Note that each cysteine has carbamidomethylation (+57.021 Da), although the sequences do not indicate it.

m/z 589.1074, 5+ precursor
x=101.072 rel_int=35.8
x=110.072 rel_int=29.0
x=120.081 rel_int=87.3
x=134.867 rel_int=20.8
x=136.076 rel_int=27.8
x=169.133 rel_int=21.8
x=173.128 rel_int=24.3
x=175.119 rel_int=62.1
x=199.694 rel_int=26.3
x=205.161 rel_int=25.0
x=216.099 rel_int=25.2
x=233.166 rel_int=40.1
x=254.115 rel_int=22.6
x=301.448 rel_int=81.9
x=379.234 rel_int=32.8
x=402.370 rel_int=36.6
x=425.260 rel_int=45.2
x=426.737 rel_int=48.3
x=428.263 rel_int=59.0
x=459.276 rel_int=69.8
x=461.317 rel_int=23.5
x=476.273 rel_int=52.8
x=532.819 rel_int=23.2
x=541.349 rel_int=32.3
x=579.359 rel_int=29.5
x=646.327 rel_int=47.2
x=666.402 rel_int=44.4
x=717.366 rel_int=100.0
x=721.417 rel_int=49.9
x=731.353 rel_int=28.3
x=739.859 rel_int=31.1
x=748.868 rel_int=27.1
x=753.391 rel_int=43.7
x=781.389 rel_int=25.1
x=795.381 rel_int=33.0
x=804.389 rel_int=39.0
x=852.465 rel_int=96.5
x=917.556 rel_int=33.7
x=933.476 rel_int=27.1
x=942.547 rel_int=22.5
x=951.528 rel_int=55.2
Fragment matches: y1 +R 175.12; y3 +HL 425.26; y5 +IQ 666.40; y7 +GE 852.47; y7(2+) 426.74; y8 +V 951.53; y8(2+) 476.27; y9(2+) +L 532.82; b14(2+) 804.39; b13-18(2+) 731.35; b14-18(2+) 795.38; immonium Q 101.07; immonium H 110.07
Top hit: EVTHIERDPSLDSQAAQLVGEIQHLR
Probability correct: 90%
Formula: C125H205N39O43
Calculated monoisotopic mass: 2940.5053 Da
Precursor error: -1.6 ppm
Intensity explained: 35%
Cleavages seen: 7 of 25
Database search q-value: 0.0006
Neutral mass: 2940.501 Da

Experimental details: Material from Sus scrofa domesticus was analysed. Digested with trypsin. Fragmentation: HCD; instrument: Q Exactive HF.